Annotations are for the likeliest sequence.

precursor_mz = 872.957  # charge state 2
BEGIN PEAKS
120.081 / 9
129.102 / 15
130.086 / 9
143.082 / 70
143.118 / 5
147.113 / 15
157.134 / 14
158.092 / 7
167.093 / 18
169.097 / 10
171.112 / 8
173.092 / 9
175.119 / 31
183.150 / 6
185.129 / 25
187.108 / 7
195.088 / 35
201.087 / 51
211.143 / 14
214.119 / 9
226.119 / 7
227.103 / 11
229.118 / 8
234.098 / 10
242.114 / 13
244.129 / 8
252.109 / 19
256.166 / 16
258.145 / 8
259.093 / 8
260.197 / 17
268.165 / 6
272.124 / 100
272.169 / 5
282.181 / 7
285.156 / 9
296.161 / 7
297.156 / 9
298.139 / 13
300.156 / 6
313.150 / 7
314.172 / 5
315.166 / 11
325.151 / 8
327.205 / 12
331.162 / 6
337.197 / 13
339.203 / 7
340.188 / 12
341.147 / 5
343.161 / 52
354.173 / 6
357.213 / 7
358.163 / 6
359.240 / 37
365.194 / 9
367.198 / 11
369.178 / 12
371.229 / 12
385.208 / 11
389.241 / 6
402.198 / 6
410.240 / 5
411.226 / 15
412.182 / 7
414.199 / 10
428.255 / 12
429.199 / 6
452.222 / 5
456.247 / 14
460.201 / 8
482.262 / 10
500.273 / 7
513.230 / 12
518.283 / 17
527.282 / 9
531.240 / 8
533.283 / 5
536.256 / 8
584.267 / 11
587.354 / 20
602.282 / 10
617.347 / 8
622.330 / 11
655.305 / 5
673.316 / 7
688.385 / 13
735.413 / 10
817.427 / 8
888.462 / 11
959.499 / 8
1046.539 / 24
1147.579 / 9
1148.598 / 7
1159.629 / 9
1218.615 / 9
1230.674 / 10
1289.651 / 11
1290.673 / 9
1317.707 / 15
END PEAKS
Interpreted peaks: {"b3": 272.124, "b2": 143.082, "b4": 343.161, "y10": 1046.539, "y2": 260.197, "y4": 518.283, "internal ALA": 256.166, "y1-H2O": 129.102, "y1": 147.113, "b5": 456.247, "y6": 688.385, "internal ALAA": 327.205, "y3-H2O": 371.229, "a4": 315.166, "internal AEAL": 385.208, "y8": 888.462, "y13": 1289.651, "y12": 1218.615, "y11": 1147.579, "b6": 527.282, "y1-NH3": 130.086, "y5": 617.347, "b4-H2O": 325.151, "y9": 959.499, "y7": 817.427, "a3": 244.129, "y4-H2O": 500.273, "internal EAL-H2O": 296.161, "internal LAAT": 357.213, "internal EAVE": 429.199, "internal EAV": 300.156, "internal VEE": 358.163, "y3": 389.241, "internal AATS": 331.162, "internal EAL": 314.172}
Shortlist:
1. AAEALAATSAAEAVEELK: 0.99
Mods: none | Monoisotopic mass: 1743.8891 Da | Backbone bonds with an ion: 16 of 17 | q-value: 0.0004 | Source protein: Flagellar radial spoke protein 2 (RSP2, Q6UBQ3) | Residues the ladder does not order: none
Likely also present: HGGLSVALPGSGAGHSALGSTVDLDALR (3+, m/z 872.46): y1 175.119, b2 195.088, b3 252.109, y3 359.240, b4 365.194, b5 452.222, y5 587.354, b7 622.330, b8 735.413, y11 1159.629, y12 1230.674, y13 1317.707

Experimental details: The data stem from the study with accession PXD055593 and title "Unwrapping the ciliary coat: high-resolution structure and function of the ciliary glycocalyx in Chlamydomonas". The sample under study is from Chlamydomonas reinhardtii. Proteolysis was carried out with trypsin. Tandem mass spectra were obtained on Q Exactive HF by means of HCD fragmentation.